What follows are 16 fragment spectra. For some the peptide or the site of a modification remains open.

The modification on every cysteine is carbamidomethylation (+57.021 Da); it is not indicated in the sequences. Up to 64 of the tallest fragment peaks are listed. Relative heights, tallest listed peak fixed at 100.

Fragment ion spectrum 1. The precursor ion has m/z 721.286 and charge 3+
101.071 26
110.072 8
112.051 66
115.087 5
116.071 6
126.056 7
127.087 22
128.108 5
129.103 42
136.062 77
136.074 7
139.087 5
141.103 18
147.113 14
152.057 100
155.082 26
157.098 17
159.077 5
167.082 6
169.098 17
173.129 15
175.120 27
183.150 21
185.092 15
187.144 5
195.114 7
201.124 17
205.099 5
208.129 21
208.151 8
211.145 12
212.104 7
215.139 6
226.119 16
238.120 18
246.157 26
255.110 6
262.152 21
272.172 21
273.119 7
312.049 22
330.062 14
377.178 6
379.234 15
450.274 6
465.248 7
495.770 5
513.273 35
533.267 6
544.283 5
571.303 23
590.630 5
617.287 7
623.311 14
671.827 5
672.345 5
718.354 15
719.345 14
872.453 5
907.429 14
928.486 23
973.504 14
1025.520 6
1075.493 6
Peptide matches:
- DGSDS[Phospho]PSGSVS[Phospho]PPIANGTNNK selected as M+1 | long shot, 30%
- DGSDS[Phospho]PSGS[Phospho]VSPPIANGTNNK selected as M+1 | long shot, 10%
- DGSDSPSGS[Phospho]VS[Phospho]PPIANGTNNK selected as M+1 | long shot, 5%
- DGSDS[Phospho]PS[Phospho]GSVSPPIANGTNNK selected as M+1 | long shot, 5%
These differ only in where the modification sits.
Peaks accounted for (first sequence): y1-H2O at 129.10; y1 at 147.11; y10²⁺ at 513.27; y5 at 533.27; y7 at 718.35; y9 at 928.49

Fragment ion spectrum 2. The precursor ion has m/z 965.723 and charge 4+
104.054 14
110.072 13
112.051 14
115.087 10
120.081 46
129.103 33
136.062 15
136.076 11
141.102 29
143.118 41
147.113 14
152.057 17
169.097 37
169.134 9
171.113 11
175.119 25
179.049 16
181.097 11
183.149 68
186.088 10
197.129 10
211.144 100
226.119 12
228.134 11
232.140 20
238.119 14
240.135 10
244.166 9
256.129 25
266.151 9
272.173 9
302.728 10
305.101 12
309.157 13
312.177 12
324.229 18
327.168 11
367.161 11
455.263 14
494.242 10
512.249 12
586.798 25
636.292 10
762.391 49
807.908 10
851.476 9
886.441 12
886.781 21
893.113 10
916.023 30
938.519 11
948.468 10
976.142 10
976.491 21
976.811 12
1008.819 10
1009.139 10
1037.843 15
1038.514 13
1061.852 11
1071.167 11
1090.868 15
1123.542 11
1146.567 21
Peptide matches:
- IPLPASAGGAPGN[Deamidated]GGVRPSFGGLDAAVSNGRQS[Phospho]PATFNGR selected as M+1 | toss-up, 50%
Peaks accounted for: imm. F at 120.08; y1 at 175.12; a2 at 183.15; internal AGG at 186.09; b2 at 211.14; internal GAP at 226.12; internal GGL at 228.13; y2 at 232.14; internal PAS-H2O at 238.12; internal PAS at 256.13; b3 at 324.23; internal PASA at 327.17; y11-H3PO4²⁺ at 586.80; y7 at 762.39; y16-H3PO4²⁺ at 807.91; y30³⁺ at 1008.82

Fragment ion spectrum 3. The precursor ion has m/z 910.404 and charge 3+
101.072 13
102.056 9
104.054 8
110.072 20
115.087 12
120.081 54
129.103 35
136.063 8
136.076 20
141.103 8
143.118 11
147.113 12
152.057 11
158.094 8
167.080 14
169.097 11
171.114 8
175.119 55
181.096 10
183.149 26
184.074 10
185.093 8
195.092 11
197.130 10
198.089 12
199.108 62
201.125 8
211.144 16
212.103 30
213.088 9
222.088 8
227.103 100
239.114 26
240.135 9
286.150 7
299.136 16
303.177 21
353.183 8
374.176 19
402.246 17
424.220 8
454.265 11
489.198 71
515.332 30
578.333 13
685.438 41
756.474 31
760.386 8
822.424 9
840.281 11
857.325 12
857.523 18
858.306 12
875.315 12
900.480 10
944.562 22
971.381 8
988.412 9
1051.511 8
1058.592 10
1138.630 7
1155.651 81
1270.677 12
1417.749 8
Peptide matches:
- MS[Phospho]NASDDTAIPEFDPNSTAGILVQR | toss-up, 45%
- MSNAS[Phospho]DDTAIPEFDPNSTAGILVQR | long shot, 35%
- MSNASDDT[Phospho]AIPEFDPNSTAGILVQR | long shot, 15%
These differ only in where the modification sits.
Peaks accounted for (first sequence): imm. Q at 101.07; imm. E at 102.06; imm. M at 104.05; imm. F at 120.08; y1-NH3 at 158.09; y1 at 175.12; y2-NH3 at 286.15; internal PNS at 299.14; y2 at 303.18; y3 at 402.25; internal PEFD at 489.20; y4 at 515.33; y11²⁺ at 578.33; y6 at 685.44; y7 at 756.47; y15²⁺ at 822.42; y8 at 857.52; b9-H3PO4 at 875.32; y9 at 944.56; b10-H3PO4 at 988.41; y10 at 1058.59; y11-NH3 at 1138.63; y11 at 1155.65; y12 at 1270.68; y13 at 1417.75

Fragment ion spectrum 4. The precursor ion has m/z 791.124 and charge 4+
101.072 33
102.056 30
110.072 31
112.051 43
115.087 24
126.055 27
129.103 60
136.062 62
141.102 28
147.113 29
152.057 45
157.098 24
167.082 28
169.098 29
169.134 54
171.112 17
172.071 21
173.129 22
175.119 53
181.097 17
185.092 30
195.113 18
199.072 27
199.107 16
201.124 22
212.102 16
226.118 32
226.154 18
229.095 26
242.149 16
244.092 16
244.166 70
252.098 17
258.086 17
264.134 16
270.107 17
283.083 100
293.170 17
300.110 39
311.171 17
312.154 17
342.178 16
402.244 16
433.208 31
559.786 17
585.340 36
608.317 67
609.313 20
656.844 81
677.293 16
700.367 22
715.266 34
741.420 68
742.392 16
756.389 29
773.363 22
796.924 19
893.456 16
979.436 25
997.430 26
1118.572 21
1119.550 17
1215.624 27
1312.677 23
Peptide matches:
- ESIMAHGSTT[Phospho]PVNGGLQSPPPQHQQQQPK selected as M+2 | long shot, 30%
- ES[Phospho]IMAHGSTTPVNGGLQSPPPQHQQQQPK selected as M+2 | long shot, 25%
- ESIMAHGS[Phospho]TTPVNGGLQSPPPQHQQQQPK selected as M+2 | long shot, 15%
- ESIMAHGST[Phospho]TPVNGGLQSPPPQHQQQQPK selected as M+2 | long shot, 10%
These differ only in where the modification sits.
Peaks accounted for (first sequence): imm. Q at 101.07; a1 at 102.06; imm. H at 110.07; y1-H2O at 129.10; y1 at 147.11; b2-H2O at 199.07; y2-H2O at 226.15; internal NGG at 229.10; y2 at 244.17; internal PVN at 311.17; b3-H2O at 312.15; internal NGGL at 342.18; y9²⁺ at 559.79; y10²⁺ at 608.32; y11²⁺ at 656.84; y12²⁺ at 700.37; y7 at 893.46; b10-H3PO4 at 997.43; y9 at 1118.57; y10 at 1215.62; y11 at 1312.68

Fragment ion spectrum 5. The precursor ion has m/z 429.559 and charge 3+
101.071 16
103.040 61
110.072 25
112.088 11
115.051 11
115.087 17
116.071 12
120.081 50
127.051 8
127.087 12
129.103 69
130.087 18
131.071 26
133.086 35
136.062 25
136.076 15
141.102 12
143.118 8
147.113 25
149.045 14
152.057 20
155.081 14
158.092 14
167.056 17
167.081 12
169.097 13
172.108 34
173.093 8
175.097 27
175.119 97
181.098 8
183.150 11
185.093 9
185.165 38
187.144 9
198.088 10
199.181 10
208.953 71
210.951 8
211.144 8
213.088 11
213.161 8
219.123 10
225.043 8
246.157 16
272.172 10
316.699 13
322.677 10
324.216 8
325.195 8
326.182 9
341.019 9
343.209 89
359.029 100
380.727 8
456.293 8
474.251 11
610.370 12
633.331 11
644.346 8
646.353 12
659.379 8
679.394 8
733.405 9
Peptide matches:
- GGGPLKS[Phospho]PGLPAR | near certain, 99%
Peaks accounted for: imm. R-NH3 at 112.09; b2 at 115.05; y1-NH3 at 158.09; y3²⁺ at 172.11; y1 at 175.12; y2 at 246.16; y3-NH3 at 326.18; y3 at 343.21; y4 at 456.29; y6 at 610.37; y7-H3PO4 at 679.39; b9-H3PO4 at 733.41

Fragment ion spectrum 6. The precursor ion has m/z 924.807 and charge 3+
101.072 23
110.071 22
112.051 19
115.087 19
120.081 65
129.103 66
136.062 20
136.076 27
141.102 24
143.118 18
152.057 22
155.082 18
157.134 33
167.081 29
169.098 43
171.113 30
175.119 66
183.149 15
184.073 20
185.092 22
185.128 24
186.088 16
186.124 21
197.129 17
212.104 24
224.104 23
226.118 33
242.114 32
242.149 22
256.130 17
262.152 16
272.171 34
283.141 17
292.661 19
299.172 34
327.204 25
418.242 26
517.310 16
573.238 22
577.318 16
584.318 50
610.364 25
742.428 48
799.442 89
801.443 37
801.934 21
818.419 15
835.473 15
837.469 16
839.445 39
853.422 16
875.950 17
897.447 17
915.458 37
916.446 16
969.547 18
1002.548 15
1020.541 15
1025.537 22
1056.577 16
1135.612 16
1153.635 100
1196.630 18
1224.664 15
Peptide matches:
- AINPASFAS[Phospho]PTLGLQAPSGIGPGAVGVSR | likely, 65%
- AINPAS[Phospho]FASPTLGLQAPSGIGPGAVGVSR | long shot, 20%
- AINPASFASPT[Phospho]LGLQAPSGIGPGAVGVSR | long shot, 5%
These differ only in where the modification sits.
Peaks accounted for (first sequence): imm. Q at 101.07; imm. F at 120.08; a2 at 157.13; y1 at 175.12; b2 at 185.13; internal GPG at 212.10; internal PSG-H2O at 224.10; internal PGA at 226.12; internal PSG at 242.11; internal PAS at 256.13; y2 at 262.15; internal NPA at 283.14; b3 at 299.17; internal AVGV at 327.20; y4 at 418.24; y5 at 517.31; y13²⁺ at 577.32; y8 at 742.43; y9 at 799.44; y11 at 969.55; y12 at 1056.58; y13-H2O at 1135.61; y13 at 1153.64; y14 at 1224.66

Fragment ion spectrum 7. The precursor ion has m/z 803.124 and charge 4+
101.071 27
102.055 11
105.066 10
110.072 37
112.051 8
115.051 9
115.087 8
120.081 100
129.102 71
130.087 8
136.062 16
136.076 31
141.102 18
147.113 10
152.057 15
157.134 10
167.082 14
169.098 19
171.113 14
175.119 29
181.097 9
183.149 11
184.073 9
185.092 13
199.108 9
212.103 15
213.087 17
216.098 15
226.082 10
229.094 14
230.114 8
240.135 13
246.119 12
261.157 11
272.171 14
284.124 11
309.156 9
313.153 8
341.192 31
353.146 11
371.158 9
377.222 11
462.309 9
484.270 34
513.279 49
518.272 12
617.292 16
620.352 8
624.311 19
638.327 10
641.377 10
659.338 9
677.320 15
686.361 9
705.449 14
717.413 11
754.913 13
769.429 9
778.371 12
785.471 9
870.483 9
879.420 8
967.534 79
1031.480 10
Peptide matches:
- GGNQES[Phospho]TYSNRPKTGDPDASVPTQKPSGPR selected as M+1 | long shot, 20%
- GGNQESTYSNRPKTGDPDAS[Phospho]VPTQKPSGPR selected as M+1 | long shot, 15%
- GGNQESTYS[Phospho]NRPKTGDPDASVPTQKPSGPR selected as M+1 | long shot, 15%
- GGNQESTYSNRPKT[Phospho]GDPDASVPTQKPSGPR selected as M+1 | long shot, 10%
These differ only in where the modification sits.
Peaks accounted for (first sequence): imm. Q at 101.07; imm. E at 102.06; b2 at 115.05; imm. Y at 136.08; y1 at 175.12; b3 at 229.09; y2 at 272.17; internal PDA at 284.12; internal TGDP at 371.16; y9²⁺ at 484.27; y5 at 513.28; y6 at 641.38; y7 at 769.43; precursor-H3PO4⁴⁺ at 778.37; y8 at 870.48; y9 at 967.53

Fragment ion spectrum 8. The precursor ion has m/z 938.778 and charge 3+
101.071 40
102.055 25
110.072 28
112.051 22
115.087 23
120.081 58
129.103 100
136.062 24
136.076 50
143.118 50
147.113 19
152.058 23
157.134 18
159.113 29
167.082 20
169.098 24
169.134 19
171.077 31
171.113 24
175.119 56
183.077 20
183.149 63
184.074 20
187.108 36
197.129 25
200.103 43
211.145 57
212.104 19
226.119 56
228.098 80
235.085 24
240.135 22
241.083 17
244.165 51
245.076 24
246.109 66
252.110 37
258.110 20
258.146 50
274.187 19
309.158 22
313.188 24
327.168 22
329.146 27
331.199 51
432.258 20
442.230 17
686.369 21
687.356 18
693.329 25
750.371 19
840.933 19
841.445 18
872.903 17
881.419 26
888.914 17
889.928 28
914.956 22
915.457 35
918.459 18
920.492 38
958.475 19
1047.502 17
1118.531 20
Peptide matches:
- TSGIAQEISPQTFYSNAPQRPES[Phospho]PK selected as M+1 | likely, 75%
- TSGIAQEISPQTFYS[Phospho]NAPQRPESPK selected as M+1 | long shot, 10%
These differ only in where the modification sits.
Peaks accounted for (first sequence): imm. Q at 101.07; imm. E at 102.06; imm. F at 120.08; y1-H2O at 129.10; imm. Y at 136.08; y1 at 147.11; b2-H2O at 171.08; b3-H2O at 228.10; internal SGI-H2O at 240.14; y2 at 244.17; b3 at 246.11; internal SGI at 258.15; internal PQT-H2O at 309.16; y3-H3PO4 at 313.19; internal PQT at 327.17; internal AQE at 329.15; y4-H3PO4 at 442.23; y16-H3PO4²⁺ at 914.96; y16-H3PO4²⁺ M+1 at 915.46; y8-H3PO4 at 920.49; y17-H3PO4²⁺ at 958.48

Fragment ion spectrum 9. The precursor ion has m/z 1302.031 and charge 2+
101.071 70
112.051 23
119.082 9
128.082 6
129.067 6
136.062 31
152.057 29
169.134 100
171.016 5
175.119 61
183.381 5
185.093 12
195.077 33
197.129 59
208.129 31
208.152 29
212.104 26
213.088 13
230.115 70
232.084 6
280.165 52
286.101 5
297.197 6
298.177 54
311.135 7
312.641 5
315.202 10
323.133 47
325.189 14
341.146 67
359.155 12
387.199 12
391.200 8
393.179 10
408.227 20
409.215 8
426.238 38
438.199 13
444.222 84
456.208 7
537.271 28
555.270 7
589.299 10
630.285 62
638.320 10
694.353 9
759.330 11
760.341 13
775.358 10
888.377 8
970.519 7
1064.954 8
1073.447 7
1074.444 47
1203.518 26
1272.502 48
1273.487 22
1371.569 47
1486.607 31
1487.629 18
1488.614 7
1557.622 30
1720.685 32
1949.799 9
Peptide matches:
- ETQPVTQYADVS[Phospho]EGEEEGEGPDR selected as M+1 | near certain, 99%
Peaks accounted for: imm. Q at 101.07; internal PV-CO at 169.13; y1 at 175.12; internal PV at 197.13; internal TQ-H2O at 212.10; b2-H2O at 213.09; internal TQ at 230.12; internal PVT-H2O at 280.17; internal PVT at 298.18; internal QPV at 325.19; b3-H2O at 341.15; b3 at 359.16; y3 at 387.20; internal TQY at 393.18; internal TQPV at 426.24; b4-H2O at 438.20; y4 at 444.22; b4 at 456.21; b5-H2O at 537.27; b5 at 555.27; internal PVTQY at 589.30; y6 at 630.29; b6-H2O at 638.32; y7 at 759.33; y8 at 888.38; y20-H3PO4²⁺ at 1073.45; y10 at 1074.44; y12-H3PO4 at 1272.50; y13-H3PO4 at 1371.57; y14-H3PO4 at 1486.61; y15-H3PO4 at 1557.62; y16-H3PO4 at 1720.69; y18-H3PO4 at 1949.80

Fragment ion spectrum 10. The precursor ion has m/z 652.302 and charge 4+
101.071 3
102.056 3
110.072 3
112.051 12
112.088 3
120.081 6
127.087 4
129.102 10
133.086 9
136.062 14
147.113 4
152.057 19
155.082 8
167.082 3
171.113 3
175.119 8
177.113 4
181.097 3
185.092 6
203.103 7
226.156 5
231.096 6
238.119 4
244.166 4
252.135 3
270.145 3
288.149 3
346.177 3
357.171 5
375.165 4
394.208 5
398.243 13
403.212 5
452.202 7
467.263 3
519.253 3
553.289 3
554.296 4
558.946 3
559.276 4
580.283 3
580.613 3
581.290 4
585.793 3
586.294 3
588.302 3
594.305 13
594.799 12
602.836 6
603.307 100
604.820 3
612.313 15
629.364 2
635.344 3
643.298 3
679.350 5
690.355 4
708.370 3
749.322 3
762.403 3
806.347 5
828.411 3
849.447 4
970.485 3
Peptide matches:
- KAESPLSDAAAS[Phospho]PKPTAPGPSS[Phospho]PGPK selected as M+1 | toss-up, 60%
- KAESPLSDAAASPKPT[Phospho]APGPSS[Phospho]PGPK selected as M+1 | long shot, 25%
- KAESPLSDAAAS[Phospho]PKPTAPGPS[Phospho]SPGPK selected as M+1 | long shot, 5%
These differ only in where the modification sits.
Peaks accounted for (first sequence): imm. E at 102.06; y1-H2O at 129.10; y1 at 147.11; y2-H2O at 226.16; y2 at 244.17; y7²⁺ at 375.17; y4 at 398.24; y9-H3PO4²⁺ at 403.21; y9²⁺ at 452.20; y5-H3PO4 at 467.26; y6-H3PO4 at 554.30; y8-H3PO4 at 708.37; y7 at 749.32; y8 at 806.35; b8 at 828.41; b10 at 970.49

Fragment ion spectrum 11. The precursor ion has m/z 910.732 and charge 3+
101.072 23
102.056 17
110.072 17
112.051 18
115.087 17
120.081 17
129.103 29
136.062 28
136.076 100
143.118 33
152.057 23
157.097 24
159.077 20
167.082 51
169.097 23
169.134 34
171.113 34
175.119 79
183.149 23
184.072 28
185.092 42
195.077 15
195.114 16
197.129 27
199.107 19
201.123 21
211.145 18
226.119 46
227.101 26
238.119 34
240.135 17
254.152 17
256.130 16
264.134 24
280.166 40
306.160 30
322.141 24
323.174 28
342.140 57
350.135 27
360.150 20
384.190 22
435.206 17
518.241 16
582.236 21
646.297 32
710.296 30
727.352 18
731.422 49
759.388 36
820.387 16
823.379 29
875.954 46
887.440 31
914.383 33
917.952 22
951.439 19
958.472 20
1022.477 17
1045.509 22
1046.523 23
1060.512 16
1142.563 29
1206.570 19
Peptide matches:
- GILSAS[Phospho]PPATTSDEDPSAQLQM[Oxidation]EMR selected as M+2 | likely, 65%
- GILS[Phospho]ASPPATTSDEDPSAQLQM[Oxidation]EMR selected as M+2 | long shot, 20%
These differ only in where the modification sits.
Peaks accounted for (first sequence): imm. Q at 101.07; imm. E at 102.06; a2 at 143.12; b2 at 171.11; y1 at 175.12; y2 at 306.16; y3 at 435.21; y4-CH4SO at 518.24; y4 at 582.24; y5-CH4SO at 646.30; y5 at 710.30; y6 at 823.38; y7-CH4SO at 887.44; y7 at 951.44; y8-CH4SO at 958.47; y8 at 1022.48; y9-CH4SO at 1045.51; y10-CH4SO at 1142.56; y10 at 1206.57

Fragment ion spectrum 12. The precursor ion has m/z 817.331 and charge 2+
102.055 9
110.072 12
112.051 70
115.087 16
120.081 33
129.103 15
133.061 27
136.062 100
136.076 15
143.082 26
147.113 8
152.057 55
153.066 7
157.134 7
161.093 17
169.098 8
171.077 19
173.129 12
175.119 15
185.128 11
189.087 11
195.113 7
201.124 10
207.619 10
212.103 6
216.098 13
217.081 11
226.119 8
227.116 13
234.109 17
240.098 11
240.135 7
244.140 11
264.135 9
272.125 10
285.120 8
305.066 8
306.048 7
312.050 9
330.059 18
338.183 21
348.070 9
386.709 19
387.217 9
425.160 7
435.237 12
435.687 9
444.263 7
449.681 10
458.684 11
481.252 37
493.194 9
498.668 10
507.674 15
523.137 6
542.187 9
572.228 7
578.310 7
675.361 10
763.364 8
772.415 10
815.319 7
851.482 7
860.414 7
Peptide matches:
- S[Phospho]HM[Oxidation]AFENTSTSIAAA | very likely, 85%
Peaks accounted for: imm. E at 102.06; imm. H at 110.07; imm. F at 120.08; y2-H2O at 143.08; y2 at 161.09; b2 at 305.07; b4-H3PO4 at 425.16; b8-H3PO4²⁺ at 458.68; b8-H2O²⁺ at 498.67; b8²⁺ at 507.67; b4 at 523.14; b9-H2O²⁺ at 542.19; b5-H3PO4 at 572.23; b7-H3PO4 at 815.32

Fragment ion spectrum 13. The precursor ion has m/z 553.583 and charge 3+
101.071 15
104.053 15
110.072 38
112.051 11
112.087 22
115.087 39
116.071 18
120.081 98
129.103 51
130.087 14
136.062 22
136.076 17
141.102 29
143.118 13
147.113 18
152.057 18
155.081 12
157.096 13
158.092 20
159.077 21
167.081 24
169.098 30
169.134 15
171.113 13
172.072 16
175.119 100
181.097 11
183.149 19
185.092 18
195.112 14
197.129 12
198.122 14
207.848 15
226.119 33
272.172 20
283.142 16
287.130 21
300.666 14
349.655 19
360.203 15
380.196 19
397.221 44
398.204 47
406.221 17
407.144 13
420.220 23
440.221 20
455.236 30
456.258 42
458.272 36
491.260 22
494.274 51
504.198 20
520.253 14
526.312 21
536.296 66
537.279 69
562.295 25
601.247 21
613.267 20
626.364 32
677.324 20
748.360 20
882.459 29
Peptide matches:
- RGNDSTFSS[Phospho]PAPSVR selected as M+1 | long shot, 25%
- RGNDSTFS[Phospho]SPAPSVR selected as M+1 | long shot, 15%
- RGNDS[Phospho]TFSSPAPSVR selected as M+1 | long shot, 10%
- RGNDST[Phospho]FSSPAPSVR selected as M+1 | long shot, 10%
These differ only in where the modification sits.
Peaks accounted for (first sequence): imm. R-NH3 at 112.09; imm. F at 120.08; y1-NH3 at 158.09; y1 at 175.12; y4 at 458.27; b6-H2O at 613.27; y6 at 626.36

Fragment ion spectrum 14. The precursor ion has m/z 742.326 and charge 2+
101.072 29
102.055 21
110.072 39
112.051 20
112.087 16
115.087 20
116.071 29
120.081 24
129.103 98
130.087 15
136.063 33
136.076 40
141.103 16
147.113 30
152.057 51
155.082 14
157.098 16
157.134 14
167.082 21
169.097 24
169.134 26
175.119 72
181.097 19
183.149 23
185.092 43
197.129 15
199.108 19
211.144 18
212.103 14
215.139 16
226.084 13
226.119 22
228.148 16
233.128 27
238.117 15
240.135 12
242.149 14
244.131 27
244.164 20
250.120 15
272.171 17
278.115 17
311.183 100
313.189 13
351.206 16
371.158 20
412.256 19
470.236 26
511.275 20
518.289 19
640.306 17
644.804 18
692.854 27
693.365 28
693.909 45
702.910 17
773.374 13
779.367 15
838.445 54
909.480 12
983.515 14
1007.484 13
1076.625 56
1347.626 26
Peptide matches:
- S[Phospho]GSSTPIFDQHAR selected as M+1 | long shot, 20%
- SGSST[Phospho]PIFDQHAR selected as M+1 | long shot, 5%
- SGSS[Phospho]TPIFDQHAR selected as M+1 | long shot, 5%
These differ only in where the modification sits.
Peaks accounted for (first sequence): imm. Q at 101.07; imm. H at 110.07; imm. R-NH3 at 112.09; imm. F at 120.08; y1 at 175.12; y4 at 511.28; y6 at 773.37; y8 at 983.52

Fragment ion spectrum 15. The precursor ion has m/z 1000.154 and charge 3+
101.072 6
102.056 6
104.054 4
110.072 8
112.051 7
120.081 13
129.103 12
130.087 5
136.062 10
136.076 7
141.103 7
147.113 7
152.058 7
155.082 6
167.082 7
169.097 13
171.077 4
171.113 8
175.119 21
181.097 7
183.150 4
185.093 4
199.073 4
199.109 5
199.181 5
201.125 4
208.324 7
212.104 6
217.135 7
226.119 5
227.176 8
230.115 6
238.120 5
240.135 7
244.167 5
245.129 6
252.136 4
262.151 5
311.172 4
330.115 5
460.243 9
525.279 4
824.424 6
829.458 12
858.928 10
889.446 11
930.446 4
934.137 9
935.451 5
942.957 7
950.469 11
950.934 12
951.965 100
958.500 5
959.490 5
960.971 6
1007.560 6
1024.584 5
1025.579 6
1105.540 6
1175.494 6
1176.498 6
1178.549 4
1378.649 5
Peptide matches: no confident match

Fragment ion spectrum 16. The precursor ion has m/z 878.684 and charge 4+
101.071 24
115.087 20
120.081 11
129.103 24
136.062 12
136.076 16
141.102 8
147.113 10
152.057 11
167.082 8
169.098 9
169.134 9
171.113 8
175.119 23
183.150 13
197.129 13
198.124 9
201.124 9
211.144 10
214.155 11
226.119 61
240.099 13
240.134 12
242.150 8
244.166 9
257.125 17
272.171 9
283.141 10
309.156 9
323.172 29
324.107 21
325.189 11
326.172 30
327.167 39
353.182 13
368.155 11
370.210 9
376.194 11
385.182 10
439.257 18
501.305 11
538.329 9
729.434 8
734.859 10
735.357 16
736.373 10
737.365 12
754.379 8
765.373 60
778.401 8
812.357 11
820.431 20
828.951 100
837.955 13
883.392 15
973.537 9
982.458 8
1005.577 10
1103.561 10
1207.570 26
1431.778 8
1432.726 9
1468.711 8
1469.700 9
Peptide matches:
- QIQQQQPQTPQTPLDLVPANGAQSDSAS[Phospho]PEKK selected as M+2 | long shot, 35%
- QIQQQQPQTPQTPLDLVPANGAQS[Phospho]DSASPEKK selected as M+2 | long shot, 5%
- QIQQQQPQTPQTPLDLVPANGAQSDS[Phospho]ASPEKK selected as M+2 | long shot, 5%
These differ only in where the modification sits.
Peaks accounted for (first sequence): a1 at 101.07; y1-H2O at 129.10; y1 at 147.11; a2 at 214.16; b2 at 242.15; b3-NH3 at 353.18; b3 at 370.21; y4 at 501.31; y15-H3PO4²⁺ at 734.86; y15-H3PO4²⁺ M+1 at 735.36; b6-H2O at 736.37; b6-NH3 at 737.37; b6 at 754.38; y15-H3PO4 at 1468.71

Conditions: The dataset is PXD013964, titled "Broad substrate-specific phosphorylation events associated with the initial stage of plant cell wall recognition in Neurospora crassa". The sample was obtained from Neurospora crassa. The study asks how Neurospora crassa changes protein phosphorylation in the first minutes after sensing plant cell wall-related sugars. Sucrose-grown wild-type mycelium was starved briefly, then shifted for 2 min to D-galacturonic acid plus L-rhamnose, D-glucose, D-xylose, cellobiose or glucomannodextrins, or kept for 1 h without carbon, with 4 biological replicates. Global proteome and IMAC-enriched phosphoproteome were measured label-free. Digestion: trypsin. Instrument for these spectra: Q Exactive.